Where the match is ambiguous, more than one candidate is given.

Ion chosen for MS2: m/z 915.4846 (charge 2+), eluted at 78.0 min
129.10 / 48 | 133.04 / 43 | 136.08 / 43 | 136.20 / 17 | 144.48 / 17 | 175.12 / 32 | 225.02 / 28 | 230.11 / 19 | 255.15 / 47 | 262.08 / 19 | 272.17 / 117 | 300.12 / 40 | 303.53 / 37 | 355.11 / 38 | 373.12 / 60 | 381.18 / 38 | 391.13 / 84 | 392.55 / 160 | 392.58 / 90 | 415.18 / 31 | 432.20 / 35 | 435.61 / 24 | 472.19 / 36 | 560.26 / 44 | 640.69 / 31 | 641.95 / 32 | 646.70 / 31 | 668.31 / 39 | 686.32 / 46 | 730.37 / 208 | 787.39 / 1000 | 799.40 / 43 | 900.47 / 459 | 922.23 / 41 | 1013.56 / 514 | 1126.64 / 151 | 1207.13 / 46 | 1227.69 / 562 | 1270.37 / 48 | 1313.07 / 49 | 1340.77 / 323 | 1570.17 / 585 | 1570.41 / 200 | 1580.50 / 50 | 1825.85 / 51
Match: ETC[+57.0215]VITLLLGGIQC[+57.0215]PR
Match confidence: almost certain
Modified residues: carbamidomethylation on C3 and carbamidomethylation on C14
Error: +0.4 ppm
Bonds covered: 12 of 15
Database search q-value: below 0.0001
From protein: Staphylococcal nuclease domain-containing protein (A0A5K4F452)
Species: Schistosoma mansoni
Neutral mass: 1828.955 Da
Assignments: y7 787.39 | y11 1227.69 | y9 1013.56 | y8 900.47 | y12 1340.77 | y6 730.37 | y10 1126.64 | y2 272.17 | b3 391.13 | b3-H2O 373.12 | y2-NH3 255.15 | b6-H2O 686.32 | y4 560.26 | imm C(cam) 133.04 | b7-H2O 799.40 | b4-H2O 472.19 | y3 432.20 | y1 175.12 | y3-NH3 415.18 | int(TC[+57.0215]) 262.08

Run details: The sample is from Schistosoma mansoni. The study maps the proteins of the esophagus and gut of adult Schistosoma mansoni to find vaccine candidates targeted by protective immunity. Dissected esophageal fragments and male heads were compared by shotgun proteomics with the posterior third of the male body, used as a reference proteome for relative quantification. Recorded for this sample: material: esophageal fragment; time: adult, 45 days after mouse infection. The digestion used trypsin.